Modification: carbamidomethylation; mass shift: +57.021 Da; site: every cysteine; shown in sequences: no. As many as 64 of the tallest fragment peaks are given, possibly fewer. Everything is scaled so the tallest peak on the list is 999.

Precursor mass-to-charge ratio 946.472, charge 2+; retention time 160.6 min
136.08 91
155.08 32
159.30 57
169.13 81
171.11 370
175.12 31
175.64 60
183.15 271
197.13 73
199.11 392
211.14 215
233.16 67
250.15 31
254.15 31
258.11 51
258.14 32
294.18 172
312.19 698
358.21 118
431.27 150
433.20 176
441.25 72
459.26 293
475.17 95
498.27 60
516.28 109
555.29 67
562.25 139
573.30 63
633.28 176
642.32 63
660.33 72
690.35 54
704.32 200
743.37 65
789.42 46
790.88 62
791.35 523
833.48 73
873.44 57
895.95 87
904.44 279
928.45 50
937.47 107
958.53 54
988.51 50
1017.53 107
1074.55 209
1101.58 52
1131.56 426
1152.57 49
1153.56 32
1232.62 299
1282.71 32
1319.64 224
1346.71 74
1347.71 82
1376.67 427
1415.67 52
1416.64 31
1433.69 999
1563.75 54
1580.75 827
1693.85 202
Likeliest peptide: TPIFGGSTGGLLSAAEREE
Reliability: confident, 99%
Alternative assignments: n/a
Modifications: none; Chemical formula: C81H130N22O30; Intensity explained: 87%; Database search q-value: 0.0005; Cleavage: one end was not made by the enzyme; Stretches of unproven order: R17-E19
Peak identities:
171.11 a2
183.15 internal-PI-CO
199.11 b2
211.14 internal-PI
294.18 b3-H2O
312.19 b3
358.21 internal-PIF
431.27 a4
433.20 y3
441.25 b4-H2O
459.26 b4
498.27 b5-H2O
516.28 b5
555.29 b6-H2O
562.25 y4
573.30 b6
633.28 y5
642.32 b7-H2O
660.33 b7
704.32 y6
743.37 b8-H2O
790.88 y16²⁺
791.35 y7
895.95 y18²⁺
904.44 y8
937.47 precursor-H2O²⁺
988.51 b11
1017.53 y9
1074.55 y10
1101.58 b12
1131.56 y11
1232.62 y12
1319.64 y13
1376.67 y14
1415.67 y15-H2O
1416.64 y15-NH3
1433.69 y15
1563.75 y16-NH3
1580.75 y16
1693.85 y17

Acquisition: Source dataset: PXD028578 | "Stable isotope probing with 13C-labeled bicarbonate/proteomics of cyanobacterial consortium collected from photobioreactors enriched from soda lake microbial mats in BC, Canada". Biological source: Phormidium sp. OSCR. The proteins were cleaved with trypsin. Acquired on Q Exactive with HCD.